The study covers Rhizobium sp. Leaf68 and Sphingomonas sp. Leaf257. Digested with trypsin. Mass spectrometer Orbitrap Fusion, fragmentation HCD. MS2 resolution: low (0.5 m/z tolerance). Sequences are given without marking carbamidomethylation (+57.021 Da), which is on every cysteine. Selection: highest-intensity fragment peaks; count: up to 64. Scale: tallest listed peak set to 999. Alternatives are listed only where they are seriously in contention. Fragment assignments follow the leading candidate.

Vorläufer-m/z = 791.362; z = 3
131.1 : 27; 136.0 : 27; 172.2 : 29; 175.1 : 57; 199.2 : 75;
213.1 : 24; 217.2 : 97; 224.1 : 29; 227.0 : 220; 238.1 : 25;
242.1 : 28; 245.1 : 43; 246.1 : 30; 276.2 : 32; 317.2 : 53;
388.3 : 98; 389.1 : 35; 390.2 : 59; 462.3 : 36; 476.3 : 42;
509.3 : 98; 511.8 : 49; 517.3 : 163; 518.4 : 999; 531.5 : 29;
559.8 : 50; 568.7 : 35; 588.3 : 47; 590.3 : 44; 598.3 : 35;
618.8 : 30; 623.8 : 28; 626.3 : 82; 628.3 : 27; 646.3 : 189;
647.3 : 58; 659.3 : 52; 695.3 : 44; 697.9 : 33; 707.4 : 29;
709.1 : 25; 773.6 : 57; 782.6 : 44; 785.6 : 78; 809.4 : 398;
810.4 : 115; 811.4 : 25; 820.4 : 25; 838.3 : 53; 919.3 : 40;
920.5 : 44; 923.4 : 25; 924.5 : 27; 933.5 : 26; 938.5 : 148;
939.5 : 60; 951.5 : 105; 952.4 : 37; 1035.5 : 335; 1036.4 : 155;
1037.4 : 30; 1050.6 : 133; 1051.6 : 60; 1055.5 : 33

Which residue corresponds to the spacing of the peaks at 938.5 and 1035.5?
The gap equals 97.0 and corresponds to proline (P), which has a residue mass of 97.1.

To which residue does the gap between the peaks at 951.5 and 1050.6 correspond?
Observed 99.1, residue mass 99.1, matched to valine (V).

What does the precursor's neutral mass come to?
2371.064 Da, i.e. (m/z − 1.00728) × 3.

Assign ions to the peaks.
175.1	y1 +R
317.2	y3 +AA
388.3	y4 +A
517.3	y5 +E
646.3	y6 +E
809.4	y7 +Y
938.5	y8 +E
1035.5	y9 +P
518.4	y9 2+
245.1	b2 +ML
626.3	b5 +DEH
838.3	b7 +PD
951.5	b8 +L
1050.6	b9 +V
590.3	b10 2+ +E
628.3	y6-H2O
920.5	y8-H2O
820.4	b7-H2O
217.2	a2
598.3	a5
136.0	immonium Y
389.1	y4 M+1
647.3	y6 M+1
939.5	y8 M+1
952.4	b8 M+1
1036.4	y9 M+1
1051.6	b9 M+1

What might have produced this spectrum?
MLDEHPDLVEGTPEYEEAAAR, probability 99%

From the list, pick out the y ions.
y1, y3, y4, y5, y6, y7, y8 and y9.

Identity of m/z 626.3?
For m/z 626.3, the assignment is b5: the first 5 residues (MLDEH), charge 1+.